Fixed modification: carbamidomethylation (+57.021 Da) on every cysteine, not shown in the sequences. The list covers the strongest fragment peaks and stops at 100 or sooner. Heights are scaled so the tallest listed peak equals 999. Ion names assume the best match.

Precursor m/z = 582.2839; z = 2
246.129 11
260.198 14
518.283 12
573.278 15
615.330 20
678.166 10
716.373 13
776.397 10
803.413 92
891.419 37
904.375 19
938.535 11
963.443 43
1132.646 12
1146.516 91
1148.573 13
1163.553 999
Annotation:
260.198: y2
518.283: y4
573.278: precursor-H2O²⁺
615.330: y5
716.373: y6
803.413: y7
904.375: b7
963.443: y8
1163.553: precursor
Peptide: K[Lactyl]CSTPEEIK
Est. probability: 90%
Not ruled out: n/a
Modified residues: lactylation on K1; Molecular formula: C48H82N12O19S; Monoisotopic mass: 1162.5540 Da; Precursor mass error: -0.6 ppm; Cleavages seen: 6 of 8; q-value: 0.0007; Taxon: Mus musculus; Order not shown by the fragments: I8-K9

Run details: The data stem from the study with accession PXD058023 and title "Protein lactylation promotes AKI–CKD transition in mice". Organism of origin: Mus musculus. Conditions of this sample: material: kidney. Protease used: trypsin. For these measurements the instrument was timsTOF Pro. The peak lists were processed by MaxQuant, which moves fragments of known charge to their 1+ m/z.